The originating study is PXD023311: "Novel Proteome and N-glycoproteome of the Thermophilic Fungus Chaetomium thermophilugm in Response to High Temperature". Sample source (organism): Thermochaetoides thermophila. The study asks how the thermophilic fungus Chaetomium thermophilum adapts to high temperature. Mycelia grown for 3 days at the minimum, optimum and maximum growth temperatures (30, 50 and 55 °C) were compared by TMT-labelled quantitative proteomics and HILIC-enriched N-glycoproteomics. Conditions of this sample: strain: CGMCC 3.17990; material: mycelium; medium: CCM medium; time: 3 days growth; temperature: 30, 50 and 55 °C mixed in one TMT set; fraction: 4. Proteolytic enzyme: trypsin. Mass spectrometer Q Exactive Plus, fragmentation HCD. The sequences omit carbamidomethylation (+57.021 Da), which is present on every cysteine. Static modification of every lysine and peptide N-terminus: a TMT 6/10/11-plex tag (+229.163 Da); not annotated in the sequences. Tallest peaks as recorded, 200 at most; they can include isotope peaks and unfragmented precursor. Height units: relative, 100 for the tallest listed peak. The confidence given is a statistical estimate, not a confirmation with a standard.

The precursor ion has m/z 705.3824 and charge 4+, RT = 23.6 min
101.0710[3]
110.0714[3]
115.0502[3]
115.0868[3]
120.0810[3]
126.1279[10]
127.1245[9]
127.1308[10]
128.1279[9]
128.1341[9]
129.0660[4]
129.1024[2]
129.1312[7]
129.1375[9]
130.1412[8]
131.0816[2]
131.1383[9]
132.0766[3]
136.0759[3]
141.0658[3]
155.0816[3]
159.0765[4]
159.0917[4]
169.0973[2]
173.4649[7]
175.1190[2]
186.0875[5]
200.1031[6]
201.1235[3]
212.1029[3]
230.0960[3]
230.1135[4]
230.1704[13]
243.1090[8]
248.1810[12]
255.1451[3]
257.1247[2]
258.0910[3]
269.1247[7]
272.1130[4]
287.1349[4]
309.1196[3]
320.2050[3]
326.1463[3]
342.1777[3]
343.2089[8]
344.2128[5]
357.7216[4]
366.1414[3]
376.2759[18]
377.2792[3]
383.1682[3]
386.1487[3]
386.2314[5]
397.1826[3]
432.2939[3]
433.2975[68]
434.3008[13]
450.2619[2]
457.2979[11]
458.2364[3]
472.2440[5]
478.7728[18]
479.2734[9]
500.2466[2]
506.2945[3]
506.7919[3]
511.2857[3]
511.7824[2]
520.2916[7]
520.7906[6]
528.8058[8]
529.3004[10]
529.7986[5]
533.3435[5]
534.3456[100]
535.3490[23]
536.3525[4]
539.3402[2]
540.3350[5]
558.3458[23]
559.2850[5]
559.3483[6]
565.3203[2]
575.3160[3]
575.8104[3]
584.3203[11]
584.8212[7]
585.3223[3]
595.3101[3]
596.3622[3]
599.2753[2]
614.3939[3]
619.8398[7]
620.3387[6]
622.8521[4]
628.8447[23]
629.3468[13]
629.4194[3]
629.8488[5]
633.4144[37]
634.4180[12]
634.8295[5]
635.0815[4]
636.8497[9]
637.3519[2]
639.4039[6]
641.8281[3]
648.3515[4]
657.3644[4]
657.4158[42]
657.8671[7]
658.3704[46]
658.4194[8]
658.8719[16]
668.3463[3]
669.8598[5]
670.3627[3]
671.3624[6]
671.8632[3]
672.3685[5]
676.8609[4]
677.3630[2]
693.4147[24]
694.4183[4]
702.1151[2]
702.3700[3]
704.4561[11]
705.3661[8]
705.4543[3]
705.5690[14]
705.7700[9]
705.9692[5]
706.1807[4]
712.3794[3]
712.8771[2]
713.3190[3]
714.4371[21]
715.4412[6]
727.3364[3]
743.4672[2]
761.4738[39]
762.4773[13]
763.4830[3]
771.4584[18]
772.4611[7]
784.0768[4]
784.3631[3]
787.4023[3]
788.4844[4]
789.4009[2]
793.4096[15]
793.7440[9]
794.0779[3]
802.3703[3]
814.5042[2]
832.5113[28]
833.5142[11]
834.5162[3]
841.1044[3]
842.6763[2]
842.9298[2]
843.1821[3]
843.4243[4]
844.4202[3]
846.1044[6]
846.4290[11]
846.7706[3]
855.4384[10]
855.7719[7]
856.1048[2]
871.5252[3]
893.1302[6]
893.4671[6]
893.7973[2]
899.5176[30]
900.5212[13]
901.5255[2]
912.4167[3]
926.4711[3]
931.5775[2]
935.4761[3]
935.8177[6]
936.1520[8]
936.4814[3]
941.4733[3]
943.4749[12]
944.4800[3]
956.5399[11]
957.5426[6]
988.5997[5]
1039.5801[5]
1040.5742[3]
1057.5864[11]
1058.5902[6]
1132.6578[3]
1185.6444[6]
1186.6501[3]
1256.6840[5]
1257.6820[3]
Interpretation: NITVGGQGTQAGGAGTSGSGVAGAVTGK (99%)
Mods: only the fixed ones | Calculated mass: 2817.4986 Da | Precursor mass error: +0.7 ppm | Bonds covered: 19 of 27 | Source protein: Transcription initiation factor TFIID subunit-like protein (CTHT_0068280, G0SH10) | Species: Chaetomium thermophilum
Peak annotations: 101.07: imm Q, 115.05: int GG, 126.13: reporter, 127.12: reporter, 127.13: reporter, 128.13: reporter, 128.13: reporter, 129.07: int AG, 129.13: reporter, 129.14: reporter, 130.14: reporter, 131.08: int GT-CO, 131.14: reporter, 141.07: int GT-H2O, 159.08: int GT, 186.09: int GQ, 200.10: int QA, 201.12: int TV, 212.10: int TQ-H2O, 230.11: int TQ, 230.17: intact tag, 243.11: int GGQ, 257.12: int QAG, 269.12: int QGT-H2O, 287.13: int QGT, 342.18: int VGGQ, 376.28: y1, 377.28: y1 isotope, 433.30: y2, 434.30: y2 isotope, 457.30: b2, 534.35: y3, 535.35: y3 isotope, 536.35: y3 2nd isotope, 540.34: b3-H2O, 558.35: b3, 559.35: b3 isotope, 629.42: a4, 633.41: y4, 634.42: y4 isotope, 639.40: b4-H2O, 657.42: b4, 658.42: b4 isotope, 714.44: b5, 715.44: b5 isotope, 743.47: y6-H2O, 761.47: y6, 762.48: y6 isotope, 763.48: y6 2nd isotope, 771.46: b6, 772.46: b6 isotope, 814.50: y7-H2O, 832.51: y7, 833.51: y7 isotope, 834.52: y7 2nd isotope, 871.53: a7, 899.52: b7, 900.52: b7 isotope, 901.53: b7 2nd isotope, 931.58: y8, 956.54: b8, 957.54: b8 isotope, 988.60: y9, 1039.58: b9-H2O, 1040.57: b9-H2O isotope, 1057.59: b9, 1058.59: b9 isotope, 1132.66: y11, 1185.64: b10, 1186.65: b10 isotope, 1256.68: b11, 1257.68: b11 isotope